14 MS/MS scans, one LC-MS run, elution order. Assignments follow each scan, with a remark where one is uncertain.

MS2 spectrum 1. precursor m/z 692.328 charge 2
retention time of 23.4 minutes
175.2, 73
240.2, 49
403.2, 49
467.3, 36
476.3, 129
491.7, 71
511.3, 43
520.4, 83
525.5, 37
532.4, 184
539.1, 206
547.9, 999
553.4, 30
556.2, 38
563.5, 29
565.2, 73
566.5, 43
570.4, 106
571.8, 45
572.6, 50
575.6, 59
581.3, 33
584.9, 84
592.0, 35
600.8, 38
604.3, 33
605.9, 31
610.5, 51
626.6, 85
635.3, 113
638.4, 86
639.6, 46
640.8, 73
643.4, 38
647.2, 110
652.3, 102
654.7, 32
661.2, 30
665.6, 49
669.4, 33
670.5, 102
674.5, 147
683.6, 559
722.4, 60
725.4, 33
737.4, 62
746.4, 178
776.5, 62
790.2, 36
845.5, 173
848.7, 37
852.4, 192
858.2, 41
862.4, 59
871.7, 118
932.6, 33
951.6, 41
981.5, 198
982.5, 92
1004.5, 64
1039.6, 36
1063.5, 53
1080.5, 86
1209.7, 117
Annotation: no ion series assigned
Potential peptides: no peptide assigned
Observed mass: 1382.641 Da

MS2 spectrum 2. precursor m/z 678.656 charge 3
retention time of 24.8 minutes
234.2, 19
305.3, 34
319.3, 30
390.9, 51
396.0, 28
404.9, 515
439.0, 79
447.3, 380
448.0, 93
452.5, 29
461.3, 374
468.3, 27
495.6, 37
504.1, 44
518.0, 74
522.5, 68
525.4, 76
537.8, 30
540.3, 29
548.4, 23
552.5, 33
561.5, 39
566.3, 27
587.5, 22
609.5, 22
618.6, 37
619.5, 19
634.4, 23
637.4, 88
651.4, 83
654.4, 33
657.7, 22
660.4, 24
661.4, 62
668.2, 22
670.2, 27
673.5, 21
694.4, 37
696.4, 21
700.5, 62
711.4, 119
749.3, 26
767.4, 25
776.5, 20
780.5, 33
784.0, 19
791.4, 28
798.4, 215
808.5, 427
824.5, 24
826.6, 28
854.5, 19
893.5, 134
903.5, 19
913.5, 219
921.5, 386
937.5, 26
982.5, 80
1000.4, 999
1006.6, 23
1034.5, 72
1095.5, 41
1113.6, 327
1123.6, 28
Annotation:
| m/z | ion |
|---|---|
| 234.2 | y2 |
| 305.3 | y3 |
| 468.3 | y4 |
| 525.4 | y5 |
| 654.4 | y6 |
| 711.4 | y7 |
| 798.4 | y8 |
| 913.5 | y9 |
| 1000.4 | y10 |
| 1113.6 | y11 |
| 637.4 | b5 |
| 808.5 | b7 |
| 404.9 | b7^2 |
| 921.5 | b8 |
| 1034.5 | b9 |
| 518.0 | b9^2 |
| 561.5 | b10^2 |
| 982.5 | y10-H2O |
| 1095.5 | y11-H2O |
| 791.4 | b7-NH3 |
| 903.5 | b8-H2O |
| 893.5 | a8 |
| 461.3 | b8^2 or b13^3 |
Potential peptides:
1) LRHDN(+0.98)GNIISDSGEGYASK	90%
2) LRHDNGN(+0.98)IISDSGEGYASK	5%
The doubt is over which residue is modified.
Mods: deamidation on N5; Observed mass: 2032.946 Da

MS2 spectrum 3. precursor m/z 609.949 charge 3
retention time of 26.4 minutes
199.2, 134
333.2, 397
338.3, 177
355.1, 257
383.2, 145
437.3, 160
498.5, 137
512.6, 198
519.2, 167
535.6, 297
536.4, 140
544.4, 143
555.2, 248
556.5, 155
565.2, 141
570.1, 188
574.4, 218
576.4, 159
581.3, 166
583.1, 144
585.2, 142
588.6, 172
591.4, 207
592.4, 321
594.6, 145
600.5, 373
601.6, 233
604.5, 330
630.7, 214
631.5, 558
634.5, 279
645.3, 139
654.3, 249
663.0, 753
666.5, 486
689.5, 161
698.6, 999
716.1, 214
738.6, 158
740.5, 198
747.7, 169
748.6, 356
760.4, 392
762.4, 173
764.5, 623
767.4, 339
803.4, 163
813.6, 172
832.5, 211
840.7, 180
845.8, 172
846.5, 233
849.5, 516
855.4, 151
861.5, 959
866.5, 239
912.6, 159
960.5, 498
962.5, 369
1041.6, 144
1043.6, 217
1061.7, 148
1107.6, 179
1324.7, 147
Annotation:
| m/z | ion |
|---|---|
| 338.3 | y2 |
| 437.3 | y3 |
| 574.4 | y4 |
| 631.5 | y5 |
| 760.4 | y6 |
| 861.5 | y7 |
| 960.5 | y8 |
| 1107.6 | y9 |
| 634.5 | y10^2 |
| 1324.7 | y11 |
| 663.0 | y11^2 |
| 698.6 | y12^2 |
| 840.7 | y15^2 |
| 333.2 | b3 |
Potential peptides:
1) FGQVAGC(+57.02)M(+15.99)VTEGHVYR with an M+1 precursor	99%
Mods: carbamidomethylation on C7 and oxidation on M8; Observed mass: 1826.825 Da (M+1 peak)

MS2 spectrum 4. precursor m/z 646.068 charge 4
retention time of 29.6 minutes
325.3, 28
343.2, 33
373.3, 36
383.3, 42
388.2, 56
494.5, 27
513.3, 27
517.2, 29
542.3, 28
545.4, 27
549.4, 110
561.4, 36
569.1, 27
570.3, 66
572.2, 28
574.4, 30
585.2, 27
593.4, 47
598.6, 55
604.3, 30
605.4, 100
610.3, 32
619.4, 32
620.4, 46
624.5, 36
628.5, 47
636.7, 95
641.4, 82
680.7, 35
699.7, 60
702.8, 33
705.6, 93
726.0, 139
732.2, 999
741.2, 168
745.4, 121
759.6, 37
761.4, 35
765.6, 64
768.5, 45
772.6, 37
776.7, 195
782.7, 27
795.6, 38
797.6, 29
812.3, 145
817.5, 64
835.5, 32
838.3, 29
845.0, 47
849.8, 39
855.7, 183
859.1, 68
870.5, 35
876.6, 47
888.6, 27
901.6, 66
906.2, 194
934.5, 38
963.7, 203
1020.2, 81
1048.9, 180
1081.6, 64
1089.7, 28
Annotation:
| m/z | ion |
|---|---|
| 605.4 | y5 |
| 817.5 | y7 |
| 705.6 | y12^2 |
| 741.2 | y13^2 |
| 776.7 | y14^2 |
| 812.3 | y15^2 |
| 855.7 | y16^2 |
| 906.2 | y17^2 |
| 963.7 | y18^2 |
| 1020.2 | y19^2 |
| 1048.9 | y20^2 |
| 388.2 | b4 |
| 542.3 | b6 |
| 726.0 | y21-H2O^3 |
| 732.2 | y21^3 or y13-H2O^2 |
| 641.4 | precursor-H2O^4 |
Potential peptides:
1) GDNTPGLDTSAAALGHERPDVPAYR with an M+1 precursor	99%
Mods: none; Observed mass: 2580.243 Da (M+1 peak)

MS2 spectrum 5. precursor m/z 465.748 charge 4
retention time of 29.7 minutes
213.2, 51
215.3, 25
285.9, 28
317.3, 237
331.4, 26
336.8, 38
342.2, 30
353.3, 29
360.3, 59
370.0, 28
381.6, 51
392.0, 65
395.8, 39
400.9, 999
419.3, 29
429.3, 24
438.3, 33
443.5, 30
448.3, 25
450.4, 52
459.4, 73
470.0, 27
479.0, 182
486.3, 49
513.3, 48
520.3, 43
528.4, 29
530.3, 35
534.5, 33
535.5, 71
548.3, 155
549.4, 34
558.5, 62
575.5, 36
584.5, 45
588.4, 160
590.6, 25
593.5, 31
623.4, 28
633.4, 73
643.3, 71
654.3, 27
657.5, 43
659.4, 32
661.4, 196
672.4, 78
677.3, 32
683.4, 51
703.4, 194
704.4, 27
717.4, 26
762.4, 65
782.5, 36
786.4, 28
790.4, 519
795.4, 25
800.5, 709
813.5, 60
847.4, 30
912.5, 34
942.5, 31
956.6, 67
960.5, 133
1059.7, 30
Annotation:
| m/z | ion |
|---|---|
| 360.3 | y3 |
| 459.4 | y4 |
| 588.4 | y5 |
| 703.4 | y6 |
| 800.5 | y7 |
| 450.4 | y8^2 |
| 956.6 | y9 |
| 479.0 | y9^2 |
| 535.5 | y10^2 |
| 419.3 | b3 |
| 548.3 | b4 |
| 661.4 | b5 |
| 790.4 | b6 |
| 960.5 | b8 |
| 1059.7 | b9 |
| 782.5 | y7-H2O |
| 643.3 | b5-H2O |
| 942.5 | b8-H2O |
| 549.4 | b4 iso1 |
| 704.4 | y6 iso1 |
Potential peptides:
1) FDREIEIGVPDEVGRK with an M+1 precursor	99%
Mods: none; Observed mass: 1858.963 Da (M+1 peak)

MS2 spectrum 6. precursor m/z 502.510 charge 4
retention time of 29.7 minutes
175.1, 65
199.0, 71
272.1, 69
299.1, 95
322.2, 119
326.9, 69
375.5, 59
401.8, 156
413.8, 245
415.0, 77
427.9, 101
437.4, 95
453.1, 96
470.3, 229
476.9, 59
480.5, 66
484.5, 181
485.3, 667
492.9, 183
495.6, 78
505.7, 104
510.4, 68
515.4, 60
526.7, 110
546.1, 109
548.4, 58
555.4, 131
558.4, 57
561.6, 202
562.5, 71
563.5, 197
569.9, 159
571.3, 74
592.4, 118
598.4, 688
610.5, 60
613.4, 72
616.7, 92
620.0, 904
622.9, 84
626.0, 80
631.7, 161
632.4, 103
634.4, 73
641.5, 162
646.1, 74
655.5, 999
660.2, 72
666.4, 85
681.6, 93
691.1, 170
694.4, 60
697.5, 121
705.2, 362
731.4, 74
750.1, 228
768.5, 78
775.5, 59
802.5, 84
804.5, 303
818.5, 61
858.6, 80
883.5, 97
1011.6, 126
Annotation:
| m/z | ion |
|---|---|
| 175.1 | y1 |
| 322.2 | y2 |
| 485.3 | y3 |
| 598.4 | y4 |
| 697.5 | y5 |
| 768.5 | y6 |
| 883.5 | y7 |
| 1011.6 | y9 |
| 610.5 | y11^2 |
| 646.1 | y12^2 |
| 681.6 | y13^2 |
| 750.1 | y14^2 |
| 818.5 | y15^2 |
| 546.1 | y15^3 |
| 569.9 | y16^3 |
| 631.7 | y17^3 |
| 858.6 | b8 |
| 526.7 | b10^2 |
| 620.0 | b12^2 |
| 413.8 | b12^3 |
| 655.5 | b13^2 |
| 437.4 | b13^3 |
| 705.2 | b14^2 |
| 470.3 | b14^3 |
| 272.1 | a2 |
Potential peptides:
1) LWAHHAAAHGADAVLYFR with an M+1 precursor	99%
Mods: none; Observed mass: 2006.011 Da (M+1 peak)

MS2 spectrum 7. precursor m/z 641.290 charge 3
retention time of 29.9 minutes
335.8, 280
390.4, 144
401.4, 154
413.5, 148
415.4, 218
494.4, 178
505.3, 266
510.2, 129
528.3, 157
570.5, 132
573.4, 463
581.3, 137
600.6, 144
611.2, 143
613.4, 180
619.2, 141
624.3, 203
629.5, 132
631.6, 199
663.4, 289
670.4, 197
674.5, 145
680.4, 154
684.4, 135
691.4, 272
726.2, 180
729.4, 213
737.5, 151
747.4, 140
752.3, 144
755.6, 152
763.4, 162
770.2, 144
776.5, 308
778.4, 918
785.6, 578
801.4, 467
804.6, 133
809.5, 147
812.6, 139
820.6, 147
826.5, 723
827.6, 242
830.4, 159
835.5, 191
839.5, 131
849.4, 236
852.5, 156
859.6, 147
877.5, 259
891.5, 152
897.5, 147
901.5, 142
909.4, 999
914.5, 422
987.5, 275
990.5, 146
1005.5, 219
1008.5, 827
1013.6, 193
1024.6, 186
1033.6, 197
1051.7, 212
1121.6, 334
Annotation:
| m/z | ion |
|---|---|
| 390.4 | y3 |
| 505.3 | y4 |
| 691.4 | y5 |
| 778.4 | y6 |
| 909.4 | y7 |
| 1008.5 | y8 |
| 1121.6 | y9 |
| 670.4 | b6 |
| 801.4 | b7 |
| 914.5 | b8 |
| 1013.6 | b9 |
Potential peptides:
1) MQQGQPMIVMSE(+57.02)DSQR	65%
2) MQQGQPMIVMSED(+57.02)SQR	10%
The doubt is over which residue is modified.
Observed mass: 1920.848 Da

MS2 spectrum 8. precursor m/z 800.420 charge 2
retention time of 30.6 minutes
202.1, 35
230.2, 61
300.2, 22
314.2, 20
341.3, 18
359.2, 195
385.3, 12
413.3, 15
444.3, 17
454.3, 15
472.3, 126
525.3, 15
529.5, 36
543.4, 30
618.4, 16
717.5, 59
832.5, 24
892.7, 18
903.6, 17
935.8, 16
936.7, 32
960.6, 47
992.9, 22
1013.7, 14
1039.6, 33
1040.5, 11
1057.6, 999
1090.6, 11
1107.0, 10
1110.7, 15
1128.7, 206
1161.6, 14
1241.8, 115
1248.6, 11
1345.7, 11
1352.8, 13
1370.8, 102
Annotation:
| m/z | ion |
|---|---|
| 618.4 | y6 |
| 717.5 | y7 |
| 832.5 | y8 |
| 960.6 | y10 |
| 1057.6 | y11 |
| 529.5 | y11^2 |
| 1128.7 | y12 |
| 1241.8 | y13 |
| 1370.8 | y14 |
| 230.2 | b2 |
| 359.2 | b3 |
| 472.3 | b4 |
| 543.4 | b5 |
| 1039.6 | y11-H2O |
| 1110.7 | y12-H2O |
| 1352.8 | y14-H2O |
| 454.3 | b4-H2O |
| 525.3 | b5-H2O |
| 202.1 | a2 |
Potential peptides:
1) (+57.02)-TAELAPGADVTTAGLR	60%
Observed mass: 1598.825 Da

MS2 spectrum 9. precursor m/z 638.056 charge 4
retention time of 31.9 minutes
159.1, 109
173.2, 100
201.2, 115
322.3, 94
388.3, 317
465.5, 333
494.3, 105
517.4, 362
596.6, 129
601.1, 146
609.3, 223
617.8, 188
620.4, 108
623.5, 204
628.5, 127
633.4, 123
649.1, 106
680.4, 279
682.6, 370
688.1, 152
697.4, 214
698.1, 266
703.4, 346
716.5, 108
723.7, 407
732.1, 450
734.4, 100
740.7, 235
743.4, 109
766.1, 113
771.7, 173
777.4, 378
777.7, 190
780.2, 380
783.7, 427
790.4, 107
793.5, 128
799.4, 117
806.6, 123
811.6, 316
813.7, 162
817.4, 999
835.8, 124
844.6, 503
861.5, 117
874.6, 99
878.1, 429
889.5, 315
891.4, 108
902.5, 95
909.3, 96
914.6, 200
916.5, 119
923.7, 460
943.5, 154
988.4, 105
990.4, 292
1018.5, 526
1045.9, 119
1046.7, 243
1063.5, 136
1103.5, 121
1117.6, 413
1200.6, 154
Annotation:
| m/z | ion |
|---|---|
| 388.3 | y3 |
| 517.4 | y4 |
| 703.4 | y5 |
| 889.5 | y7 |
| 1018.5 | y8 |
| 1117.6 | y9 |
| 623.5 | y10^2 |
| 688.1 | y11^2 |
| 723.7 | y12^2 |
| 780.2 | y13^2 |
| 844.6 | y14^2 |
| 909.3 | y15^2 |
| 1045.9 | y17^2 |
| 740.7 | y18^3 |
| 783.7 | y19^3 |
| 817.4 | y20^3 |
| 201.2 | b2 |
| 861.5 | b7 |
| 990.4 | b8 |
| 1103.5 | b9 |
| 716.5 | b12^2 |
| 766.1 | b13^2 |
| 923.7 | b16^2 |
| 914.6 | b16-H2O^2 |
| 173.2 | a2 |
| 633.4 | precursor-H2O^4 |
| 159.1 | Imm-W |
Potential peptides:
1) VTEKNC(+57.02)EELAEKVEADWEVNR with an M+1 precursor	99%
Mods: carbamidomethylation on C6; Observed mass: 2548.195 Da (M+1 peak)

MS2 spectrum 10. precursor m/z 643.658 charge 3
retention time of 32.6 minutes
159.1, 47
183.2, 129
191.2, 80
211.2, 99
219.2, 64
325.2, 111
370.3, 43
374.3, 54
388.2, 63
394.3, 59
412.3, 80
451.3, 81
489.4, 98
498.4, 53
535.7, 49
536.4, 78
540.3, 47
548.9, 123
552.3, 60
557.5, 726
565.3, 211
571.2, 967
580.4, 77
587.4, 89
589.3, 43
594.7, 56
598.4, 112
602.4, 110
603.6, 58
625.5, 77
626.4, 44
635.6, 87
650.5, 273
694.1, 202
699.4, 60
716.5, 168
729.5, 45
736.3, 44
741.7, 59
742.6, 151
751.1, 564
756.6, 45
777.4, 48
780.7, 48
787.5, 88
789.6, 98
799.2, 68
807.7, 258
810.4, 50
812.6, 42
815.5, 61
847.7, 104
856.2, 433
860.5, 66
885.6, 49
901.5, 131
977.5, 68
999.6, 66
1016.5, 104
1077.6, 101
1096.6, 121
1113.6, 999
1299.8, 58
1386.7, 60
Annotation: no ion series assigned
Potential peptides: not identified
Observed mass: 1927.952 Da

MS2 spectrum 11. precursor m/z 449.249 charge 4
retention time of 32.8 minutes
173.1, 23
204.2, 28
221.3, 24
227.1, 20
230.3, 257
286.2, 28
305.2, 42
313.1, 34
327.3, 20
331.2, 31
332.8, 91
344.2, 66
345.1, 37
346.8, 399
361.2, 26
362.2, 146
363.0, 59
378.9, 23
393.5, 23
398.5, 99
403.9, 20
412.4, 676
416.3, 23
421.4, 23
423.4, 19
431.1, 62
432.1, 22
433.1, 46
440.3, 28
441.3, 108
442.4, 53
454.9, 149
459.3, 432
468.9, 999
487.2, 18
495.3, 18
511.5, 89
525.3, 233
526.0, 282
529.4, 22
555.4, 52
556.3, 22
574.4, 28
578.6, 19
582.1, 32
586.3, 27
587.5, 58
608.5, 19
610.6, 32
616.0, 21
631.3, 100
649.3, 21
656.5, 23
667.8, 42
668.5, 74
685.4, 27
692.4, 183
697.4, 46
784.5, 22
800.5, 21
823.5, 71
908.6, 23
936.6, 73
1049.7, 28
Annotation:
| m/z | ion |
|---|---|
| 204.2 | y2 |
| 305.2 | y3 |
| 362.2 | y4 |
| 459.3 | y5 |
| 230.3 | y5^2 |
| 574.4 | y6 |
| 631.3 | y7 |
| 327.3 | b3 |
| 555.4 | b5 |
| 692.4 | b6 |
| 346.8 | b6^2 |
| 823.5 | b7 |
| 412.4 | b7^2 |
| 936.6 | b8 |
| 468.9 | b8^2 |
| 1049.7 | b9 |
| 525.3 | b9^2 |
| 582.1 | b10^2 |
| 610.6 | b11^2 |
| 441.3 | y5-H2O |
Potential peptides:
1) IRGDLHMLLIGDPGTGK with an M+1 precursor	99%
Mods: none; Observed mass: 1792.967 Da (M+1 peak)

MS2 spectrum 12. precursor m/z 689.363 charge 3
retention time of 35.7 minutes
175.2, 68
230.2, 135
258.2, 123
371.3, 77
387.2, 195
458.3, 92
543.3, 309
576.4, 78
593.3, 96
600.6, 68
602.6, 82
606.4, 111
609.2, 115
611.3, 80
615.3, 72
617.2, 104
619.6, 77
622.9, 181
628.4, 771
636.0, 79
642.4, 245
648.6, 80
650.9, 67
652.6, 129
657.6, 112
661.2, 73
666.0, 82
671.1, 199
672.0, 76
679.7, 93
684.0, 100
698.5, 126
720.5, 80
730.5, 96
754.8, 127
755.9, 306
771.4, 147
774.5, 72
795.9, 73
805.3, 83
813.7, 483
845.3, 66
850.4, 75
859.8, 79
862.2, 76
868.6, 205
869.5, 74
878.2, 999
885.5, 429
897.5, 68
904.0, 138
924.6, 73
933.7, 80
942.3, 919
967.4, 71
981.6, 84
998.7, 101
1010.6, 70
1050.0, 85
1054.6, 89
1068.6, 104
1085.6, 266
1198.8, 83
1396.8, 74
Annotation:
| m/z | ion |
|---|---|
| 175.2 | y1 |
| 387.2 | y3 |
| 543.3 | y5 |
| 642.4 | y6 |
| 771.4 | y7 |
| 885.5 | y8 |
| 998.7 | y9 |
| 1085.6 | y10 |
| 1198.8 | y11 |
| 1396.8 | y13 |
| 805.3 | y15^2 |
| 258.2 | b2 |
| 371.3 | b3 |
| 458.3 | b4 |
| 981.6 | b9 |
| 1068.6 | b10 |
| 648.6 | b12^2 |
| 795.9 | y15-H2O^2 |
| 850.4 | b8-H2O |
| 230.2 | a2 |
Potential peptides:
1) (+57.02)-TVISPDPTLSLNEVGVPDR	55%
Observed mass: 2065.067 Da

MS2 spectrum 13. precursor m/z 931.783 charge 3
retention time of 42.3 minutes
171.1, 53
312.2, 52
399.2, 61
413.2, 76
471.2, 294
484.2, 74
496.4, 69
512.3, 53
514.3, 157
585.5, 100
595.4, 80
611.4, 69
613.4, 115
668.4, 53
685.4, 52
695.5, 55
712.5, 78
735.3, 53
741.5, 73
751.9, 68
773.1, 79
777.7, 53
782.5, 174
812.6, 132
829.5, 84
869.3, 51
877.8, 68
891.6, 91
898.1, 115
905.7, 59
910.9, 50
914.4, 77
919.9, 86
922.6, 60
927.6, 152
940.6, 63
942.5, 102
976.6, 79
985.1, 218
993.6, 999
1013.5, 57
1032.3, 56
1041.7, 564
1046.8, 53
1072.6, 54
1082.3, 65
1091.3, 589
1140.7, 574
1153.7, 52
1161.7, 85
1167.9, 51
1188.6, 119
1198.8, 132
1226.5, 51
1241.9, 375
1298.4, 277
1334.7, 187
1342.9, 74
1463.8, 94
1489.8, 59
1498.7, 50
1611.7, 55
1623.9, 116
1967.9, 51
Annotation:
| m/z | ion |
|---|---|
| 471.2 | y4 |
| 685.4 | y6 |
| 782.5 | y7 |
| 993.6 | y9 |
| 1140.7 | y10 |
| 1334.7 | y11 |
| 1463.8 | y12 |
| 1623.9 | y13 |
| 812.6 | y13^2 |
| 927.6 | y15^2 |
| 985.1 | y16^2 |
| 1041.7 | y17^2 |
| 1091.3 | y18^2 |
| 1241.9 | y21^2 |
| 1298.4 | y22^2 |
| 898.1 | y23^3 |
| 312.2 | b3 |
| 399.2 | b4 |
| 514.3 | b5 |
| 613.4 | b6 |
| 712.5 | b7 |
| 940.6 | b9 |
| 496.4 | b5-H2O |
| 595.4 | b6-H2O |
| 922.6 | b9-H2O |
| 1188.6 | b21-H2O^2 |
| 585.5 | a6 |
Potential peptides:
1) TPLSDVVLDMVC(+57.02)EH(+57.02)FPNPVDAQPR	70%
Observed mass: 2792.327 Da

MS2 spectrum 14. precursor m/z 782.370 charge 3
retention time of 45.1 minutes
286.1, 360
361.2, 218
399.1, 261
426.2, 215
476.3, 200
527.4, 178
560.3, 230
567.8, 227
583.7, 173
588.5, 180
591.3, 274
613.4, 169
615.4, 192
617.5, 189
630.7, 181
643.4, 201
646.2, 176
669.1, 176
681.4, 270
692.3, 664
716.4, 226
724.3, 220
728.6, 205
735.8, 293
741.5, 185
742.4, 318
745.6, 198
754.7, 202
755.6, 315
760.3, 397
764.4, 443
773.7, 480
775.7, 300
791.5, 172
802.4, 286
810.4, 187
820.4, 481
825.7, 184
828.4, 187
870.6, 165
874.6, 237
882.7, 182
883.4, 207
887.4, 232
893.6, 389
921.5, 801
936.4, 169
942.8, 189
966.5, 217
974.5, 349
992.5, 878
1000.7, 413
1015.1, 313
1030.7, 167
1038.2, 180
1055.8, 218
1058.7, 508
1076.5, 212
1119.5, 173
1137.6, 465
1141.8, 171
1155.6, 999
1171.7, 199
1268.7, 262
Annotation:
| m/z | ion |
|---|---|
| 361.2 | y3 |
| 476.3 | y4 |
| 591.3 | y5 |
| 692.3 | y6 |
| 820.4 | y7 |
| 921.5 | y8 |
| 992.5 | y9 |
| 1155.6 | y10 |
| 1268.7 | y11 |
| 742.4 | y13^2 |
| 286.1 | b3 |
| 1076.5 | b10 |
| 615.4 | b6-H2O |
Potential peptides:
1) DGLLSFLDNTLYATQTDDEGR with an M+1 precursor	99%
Mods: none; Observed mass: 2344.088 Da (M+1 peak)

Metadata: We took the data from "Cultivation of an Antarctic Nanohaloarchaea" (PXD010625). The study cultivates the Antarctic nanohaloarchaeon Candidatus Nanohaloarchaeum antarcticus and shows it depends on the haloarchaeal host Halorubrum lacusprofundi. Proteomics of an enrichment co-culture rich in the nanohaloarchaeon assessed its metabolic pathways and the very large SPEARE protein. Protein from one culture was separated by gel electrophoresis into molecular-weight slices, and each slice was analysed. The proteins had been digested by trypsin. Acquired on Orbitrap Fusion Lumos. MS2 resolution: low (0.5 m/z tolerance).